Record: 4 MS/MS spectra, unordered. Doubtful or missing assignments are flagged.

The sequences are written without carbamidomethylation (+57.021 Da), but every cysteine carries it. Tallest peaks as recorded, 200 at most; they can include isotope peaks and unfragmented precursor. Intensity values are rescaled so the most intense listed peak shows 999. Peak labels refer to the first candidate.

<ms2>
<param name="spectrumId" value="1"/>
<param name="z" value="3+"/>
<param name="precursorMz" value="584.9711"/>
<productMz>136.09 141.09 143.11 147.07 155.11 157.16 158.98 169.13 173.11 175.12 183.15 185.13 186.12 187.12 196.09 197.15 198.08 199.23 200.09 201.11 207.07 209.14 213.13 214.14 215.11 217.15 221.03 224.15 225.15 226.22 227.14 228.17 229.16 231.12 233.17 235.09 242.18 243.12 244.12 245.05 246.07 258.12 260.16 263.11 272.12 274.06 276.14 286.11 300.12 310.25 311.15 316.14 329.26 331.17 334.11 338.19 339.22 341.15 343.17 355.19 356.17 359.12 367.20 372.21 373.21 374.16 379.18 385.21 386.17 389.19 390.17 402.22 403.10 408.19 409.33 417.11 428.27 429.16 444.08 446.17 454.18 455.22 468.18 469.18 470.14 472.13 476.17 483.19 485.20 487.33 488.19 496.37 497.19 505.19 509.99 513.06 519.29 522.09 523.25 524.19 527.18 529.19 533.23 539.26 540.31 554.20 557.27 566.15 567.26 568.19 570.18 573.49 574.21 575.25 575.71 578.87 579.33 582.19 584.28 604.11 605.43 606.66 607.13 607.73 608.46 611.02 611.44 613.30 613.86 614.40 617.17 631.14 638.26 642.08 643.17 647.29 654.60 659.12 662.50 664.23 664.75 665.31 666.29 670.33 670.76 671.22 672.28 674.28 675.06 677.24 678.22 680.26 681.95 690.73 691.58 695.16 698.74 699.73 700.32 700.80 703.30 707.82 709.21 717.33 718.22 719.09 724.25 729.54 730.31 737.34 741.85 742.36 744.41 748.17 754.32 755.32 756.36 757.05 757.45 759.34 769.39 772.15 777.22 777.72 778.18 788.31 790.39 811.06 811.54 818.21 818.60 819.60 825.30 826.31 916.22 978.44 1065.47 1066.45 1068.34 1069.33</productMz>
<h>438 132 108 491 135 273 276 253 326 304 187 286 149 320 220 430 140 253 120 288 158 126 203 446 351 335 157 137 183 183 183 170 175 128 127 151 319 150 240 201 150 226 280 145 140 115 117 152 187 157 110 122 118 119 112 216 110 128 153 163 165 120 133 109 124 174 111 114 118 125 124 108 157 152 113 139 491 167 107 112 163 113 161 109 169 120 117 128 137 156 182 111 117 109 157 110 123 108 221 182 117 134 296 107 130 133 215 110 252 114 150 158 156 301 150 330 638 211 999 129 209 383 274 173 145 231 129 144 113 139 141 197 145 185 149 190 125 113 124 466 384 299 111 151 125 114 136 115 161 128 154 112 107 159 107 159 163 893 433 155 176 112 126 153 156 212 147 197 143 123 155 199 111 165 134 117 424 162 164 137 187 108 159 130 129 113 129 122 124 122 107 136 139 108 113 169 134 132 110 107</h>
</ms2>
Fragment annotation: 147.07 y1, 260.16 y2, 331.17 y3, 428.27 y4, 575.25 y5, 978.44 y8, 1065.47 y9, 533.23 y9^2, 606.66 y10^2, 664.23 y11^2, 699.73 y12^2, 756.36 y13^2, 355.19 b3, 214.14 a2, 242.18 b2 or y2-H2O, 579.33 precursor-H2O^3, 429.16 y4 isotope
Top candidate: QLLADFSCN[Deamidated]KFPAIK
Estimated probability: 0.99
Modified residues: deamidation on N9
Calculated monoisotopic mass: 1751.8916 Da
Cleavages seen: 11 of 14
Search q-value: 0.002
Protein match: Protein-glutamine gamma-glutamyltransferase E (TGM3, Q08188)
Stretches of unproven order: Q1-L2, C8-K10

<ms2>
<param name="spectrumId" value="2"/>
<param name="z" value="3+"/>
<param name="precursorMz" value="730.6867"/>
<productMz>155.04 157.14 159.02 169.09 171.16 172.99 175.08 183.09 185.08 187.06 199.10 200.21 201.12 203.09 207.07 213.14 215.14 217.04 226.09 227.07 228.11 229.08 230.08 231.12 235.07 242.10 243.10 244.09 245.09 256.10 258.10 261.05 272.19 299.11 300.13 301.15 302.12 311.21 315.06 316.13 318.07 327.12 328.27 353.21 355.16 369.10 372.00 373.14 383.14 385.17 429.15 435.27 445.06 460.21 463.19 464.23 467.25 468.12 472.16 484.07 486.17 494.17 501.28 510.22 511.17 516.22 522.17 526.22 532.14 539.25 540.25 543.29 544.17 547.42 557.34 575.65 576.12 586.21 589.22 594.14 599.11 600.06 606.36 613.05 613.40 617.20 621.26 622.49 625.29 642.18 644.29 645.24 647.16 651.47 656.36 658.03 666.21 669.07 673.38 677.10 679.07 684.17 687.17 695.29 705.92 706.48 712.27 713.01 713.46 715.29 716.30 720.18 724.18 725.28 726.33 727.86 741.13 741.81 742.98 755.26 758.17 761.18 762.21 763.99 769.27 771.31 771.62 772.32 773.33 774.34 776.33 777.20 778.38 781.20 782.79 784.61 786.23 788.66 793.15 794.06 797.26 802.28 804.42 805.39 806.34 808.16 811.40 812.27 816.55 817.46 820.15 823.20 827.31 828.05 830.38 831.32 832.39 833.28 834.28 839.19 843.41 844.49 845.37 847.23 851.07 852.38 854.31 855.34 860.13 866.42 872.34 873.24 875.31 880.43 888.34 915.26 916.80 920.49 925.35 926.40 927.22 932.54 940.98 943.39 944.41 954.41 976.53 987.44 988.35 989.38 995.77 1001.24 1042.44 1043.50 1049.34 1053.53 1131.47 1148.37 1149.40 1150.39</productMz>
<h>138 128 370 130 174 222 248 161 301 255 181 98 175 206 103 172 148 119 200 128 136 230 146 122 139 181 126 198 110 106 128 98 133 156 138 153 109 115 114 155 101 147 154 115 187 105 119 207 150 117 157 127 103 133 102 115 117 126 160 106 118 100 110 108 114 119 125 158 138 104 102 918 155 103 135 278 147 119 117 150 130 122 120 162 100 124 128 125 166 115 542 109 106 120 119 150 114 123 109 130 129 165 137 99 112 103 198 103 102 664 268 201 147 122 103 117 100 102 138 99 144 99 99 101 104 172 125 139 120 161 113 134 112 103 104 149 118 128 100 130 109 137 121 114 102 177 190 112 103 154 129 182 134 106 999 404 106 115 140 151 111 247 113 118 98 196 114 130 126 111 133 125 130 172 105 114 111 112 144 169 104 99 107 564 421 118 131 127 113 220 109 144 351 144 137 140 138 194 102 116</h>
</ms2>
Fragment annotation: 318.07 y2, 543.29 y4, 644.29 y5, 715.29 y6, 830.38 y7, 943.39 y8, 1042.44 y9, 203.09 b2, 316.13 b3, 373.14 b4, 834.28 b9, 1148.37 b11, 185.08 b2-H2O, 175.08 y1 or a2, 159.02 W immonium, 544.17 y4 isotope, 645.24 y5 isotope, 716.30 y6 isotope, 831.32 y7 isotope, 944.41 y8 isotope, 1043.50 y9 isotope, 1149.40 b11 isotope
Top candidate: SDLGPSYGGWQVLDATPQE[Methyl]R
Estimated probability: 0.85
Other contenders: none of these (confidence 0.15)
Modified residues: methylation on E19
Calculated monoisotopic mass: 2189.0389 Da
Cleavages seen: 11 of 19
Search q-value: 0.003
Protein match: Protein-glutamine gamma-glutamyltransferase E (TGM3, Q08188)
Stretches of unproven order: S1-D2, P5-G9, W10-Q11, P17-Q18, E19-R20

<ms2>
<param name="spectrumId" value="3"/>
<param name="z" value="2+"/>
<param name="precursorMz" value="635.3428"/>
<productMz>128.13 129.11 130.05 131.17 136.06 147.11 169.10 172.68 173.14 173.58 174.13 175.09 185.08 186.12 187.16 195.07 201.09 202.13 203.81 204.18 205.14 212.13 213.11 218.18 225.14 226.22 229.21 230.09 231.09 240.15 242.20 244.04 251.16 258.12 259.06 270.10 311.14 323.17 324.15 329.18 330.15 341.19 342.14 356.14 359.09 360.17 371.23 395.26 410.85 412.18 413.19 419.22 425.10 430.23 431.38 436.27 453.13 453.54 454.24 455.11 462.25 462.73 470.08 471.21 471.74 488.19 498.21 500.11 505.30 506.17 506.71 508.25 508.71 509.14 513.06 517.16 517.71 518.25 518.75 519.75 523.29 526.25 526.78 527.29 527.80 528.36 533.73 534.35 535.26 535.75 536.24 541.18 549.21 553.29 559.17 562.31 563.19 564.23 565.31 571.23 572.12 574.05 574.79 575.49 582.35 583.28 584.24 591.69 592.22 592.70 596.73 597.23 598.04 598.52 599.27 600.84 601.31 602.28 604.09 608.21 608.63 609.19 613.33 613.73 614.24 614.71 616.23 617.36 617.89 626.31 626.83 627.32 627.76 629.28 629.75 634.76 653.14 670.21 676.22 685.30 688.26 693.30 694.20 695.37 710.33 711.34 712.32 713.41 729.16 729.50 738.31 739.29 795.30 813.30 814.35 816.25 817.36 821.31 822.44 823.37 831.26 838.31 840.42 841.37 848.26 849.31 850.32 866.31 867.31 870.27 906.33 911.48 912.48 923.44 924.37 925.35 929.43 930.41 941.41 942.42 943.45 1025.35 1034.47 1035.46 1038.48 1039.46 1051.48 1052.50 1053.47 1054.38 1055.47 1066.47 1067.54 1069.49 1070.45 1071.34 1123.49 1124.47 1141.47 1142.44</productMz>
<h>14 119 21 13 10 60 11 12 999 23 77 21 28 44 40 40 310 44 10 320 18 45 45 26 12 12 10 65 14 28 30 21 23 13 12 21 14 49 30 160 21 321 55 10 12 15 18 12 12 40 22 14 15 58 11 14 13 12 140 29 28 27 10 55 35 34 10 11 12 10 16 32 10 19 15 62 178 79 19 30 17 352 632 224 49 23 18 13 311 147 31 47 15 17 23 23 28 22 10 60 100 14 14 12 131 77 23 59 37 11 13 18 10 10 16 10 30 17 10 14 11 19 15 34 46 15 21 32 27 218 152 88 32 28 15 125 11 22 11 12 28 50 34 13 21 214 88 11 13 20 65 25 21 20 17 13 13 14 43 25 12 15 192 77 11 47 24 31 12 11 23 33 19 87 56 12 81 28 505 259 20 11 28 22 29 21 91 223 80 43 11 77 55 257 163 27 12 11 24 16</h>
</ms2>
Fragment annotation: 147.11 y1, 204.18 y2, 341.19 y3, 454.24 y4, 582.35 y5, 711.34 y6, 840.42 y7, 941.41 y8, 1069.49 y9, 535.26 y9^2, 201.09 b2, 329.18 b3, 430.23 b4, 559.17 b5, 688.26 b6, 929.43 b8, 1066.47 b9, 129.11 y1-H2O, 186.12 y2-H2O, 323.17 y3-H2O, 822.44 y7-H2O, 923.44 y8-H2O, 1051.48 y9-H2O, 1052.50 y9-NH3, 526.25 y9-H2O^2, 412.18 b4-H2O, 541.18 b5-H2O, 670.21 b6-H2O, 911.48 b8-H2O, 173.14 a2, 626.31 precursor-H2O^2, 431.38 b4 isotope, 455.11 y4 isotope, 712.32 y6 isotope, 841.37 y7 isotope, 930.41 b8 isotope, 942.42 y8 isotope, 1053.47 y9-NH3 isotope, 1067.54 b9 isotope, 1070.45 y9 isotope
Top candidate: SIQTEEKIHGK
Estimated probability: 0.99
Modified residues: none
Calculated monoisotopic mass: 1268.6725 Da
Cleavages seen: 9 of 10
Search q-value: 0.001
Protein match: Semenogelin-2 (SEMG2, Q02383)
Stretches of unproven order: S1-I2

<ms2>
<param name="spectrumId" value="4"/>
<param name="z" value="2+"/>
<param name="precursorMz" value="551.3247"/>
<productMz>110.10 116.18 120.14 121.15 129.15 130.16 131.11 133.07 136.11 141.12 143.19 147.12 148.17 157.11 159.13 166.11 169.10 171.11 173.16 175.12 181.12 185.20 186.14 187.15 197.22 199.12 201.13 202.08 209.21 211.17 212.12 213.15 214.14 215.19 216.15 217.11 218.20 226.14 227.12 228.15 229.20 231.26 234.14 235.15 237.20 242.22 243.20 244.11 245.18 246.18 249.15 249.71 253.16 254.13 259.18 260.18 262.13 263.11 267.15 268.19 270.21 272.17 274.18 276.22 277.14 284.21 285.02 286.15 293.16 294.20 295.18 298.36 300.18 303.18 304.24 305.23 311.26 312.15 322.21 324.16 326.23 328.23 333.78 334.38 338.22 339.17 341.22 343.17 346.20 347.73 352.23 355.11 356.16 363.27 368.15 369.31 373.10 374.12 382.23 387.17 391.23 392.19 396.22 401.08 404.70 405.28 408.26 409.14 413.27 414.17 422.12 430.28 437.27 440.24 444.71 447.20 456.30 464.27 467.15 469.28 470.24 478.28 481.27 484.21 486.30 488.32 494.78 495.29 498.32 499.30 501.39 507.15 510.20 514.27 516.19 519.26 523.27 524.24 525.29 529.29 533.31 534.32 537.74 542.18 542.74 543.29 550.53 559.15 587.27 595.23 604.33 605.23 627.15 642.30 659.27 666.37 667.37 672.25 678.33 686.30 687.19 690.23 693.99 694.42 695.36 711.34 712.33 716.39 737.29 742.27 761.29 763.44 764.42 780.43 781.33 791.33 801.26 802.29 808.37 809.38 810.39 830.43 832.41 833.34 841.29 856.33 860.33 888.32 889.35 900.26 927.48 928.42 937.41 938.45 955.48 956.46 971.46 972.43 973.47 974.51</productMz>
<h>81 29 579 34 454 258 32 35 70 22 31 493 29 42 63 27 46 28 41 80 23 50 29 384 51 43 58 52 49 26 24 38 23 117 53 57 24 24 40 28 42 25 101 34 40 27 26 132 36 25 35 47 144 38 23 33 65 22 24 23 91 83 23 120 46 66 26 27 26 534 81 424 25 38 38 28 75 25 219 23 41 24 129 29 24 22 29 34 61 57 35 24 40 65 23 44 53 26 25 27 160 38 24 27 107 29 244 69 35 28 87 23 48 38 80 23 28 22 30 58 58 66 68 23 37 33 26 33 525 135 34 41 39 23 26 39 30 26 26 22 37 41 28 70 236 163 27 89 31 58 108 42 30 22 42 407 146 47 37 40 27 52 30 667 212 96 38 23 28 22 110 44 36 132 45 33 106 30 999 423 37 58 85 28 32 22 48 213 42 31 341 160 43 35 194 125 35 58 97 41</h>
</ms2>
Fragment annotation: none
Top candidate: none found

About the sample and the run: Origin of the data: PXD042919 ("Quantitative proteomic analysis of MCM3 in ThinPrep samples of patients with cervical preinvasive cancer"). The sample is from Homo sapiens. Pilot clinical proteomics study testing whether proteins measured in residual ThinPrep cervical cytology samples (notably MCM3 and EVPL) can discriminate women with no lesion (NILM), ASC-US and low-grade lesion or worse (≥LSIL). These runs are the label-free DDA shotgun analyses of individual patient ThinPrep samples, measured in monthly batches on two Orbitrap instruments; targeted PRM was used for quantification. Cleaved with trypsin. MS2 resolution: low (0.5 m/z tolerance).